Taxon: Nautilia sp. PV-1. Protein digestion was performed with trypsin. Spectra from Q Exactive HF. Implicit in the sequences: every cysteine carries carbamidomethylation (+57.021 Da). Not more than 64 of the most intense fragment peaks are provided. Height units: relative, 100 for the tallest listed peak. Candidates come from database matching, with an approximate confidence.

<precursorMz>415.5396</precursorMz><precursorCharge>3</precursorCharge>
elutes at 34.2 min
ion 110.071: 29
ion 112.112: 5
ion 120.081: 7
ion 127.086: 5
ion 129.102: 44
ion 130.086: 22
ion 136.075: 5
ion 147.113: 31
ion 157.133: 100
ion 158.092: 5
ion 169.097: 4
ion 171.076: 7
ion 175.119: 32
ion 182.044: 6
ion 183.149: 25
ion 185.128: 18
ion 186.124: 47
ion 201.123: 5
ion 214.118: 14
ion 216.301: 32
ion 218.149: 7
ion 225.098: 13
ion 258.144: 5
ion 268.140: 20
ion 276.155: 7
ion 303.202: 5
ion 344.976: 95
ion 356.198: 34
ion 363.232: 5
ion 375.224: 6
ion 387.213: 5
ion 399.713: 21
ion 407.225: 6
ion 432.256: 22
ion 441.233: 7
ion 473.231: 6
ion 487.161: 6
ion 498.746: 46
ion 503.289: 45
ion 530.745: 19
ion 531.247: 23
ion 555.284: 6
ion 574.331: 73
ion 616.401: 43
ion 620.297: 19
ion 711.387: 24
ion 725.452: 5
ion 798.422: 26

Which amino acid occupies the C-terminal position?
The residue is arginine (R).

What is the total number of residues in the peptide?
12 residues in total.

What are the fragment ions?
{"175.12": "y1", "432.26": "y4", "503.29": "y5", "574.33": "y6", "711.39": "y7", "356.20": "y7^2", "798.42": "y8", "399.71": "y8^2", "473.23": "y9^2", "530.75": "y10^2", "185.13": "b2", "158.09": "y1-NH3", "441.23": "y9-CH4SO^2", "498.75": "y10-CH4SO^2", "157.13": "a2", "225.10": "internal SH", "258.14": "internal SAV", "487.16": "internal DM[Oxidation]SH", "110.07": "H immonium", "531.25": "y10^2 13C"}

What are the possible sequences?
{"ALDM[Oxidation]SHAASAVR": "confident, 99%"}

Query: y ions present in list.
y1, y4, y5, y6, y7, y8, y9 and y10.

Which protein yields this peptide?
Malate dehydrogenase (mdh, B9L5I9, Nautilia profundicola), residues 44 to 55.

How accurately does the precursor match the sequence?
With a calculated m/z of 415.5399, the error comes to -0.8 ppm.

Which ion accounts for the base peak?
The m/z 157.133 peak is a2, meaning the first 2 residues (AL), charge 1+, minus CO.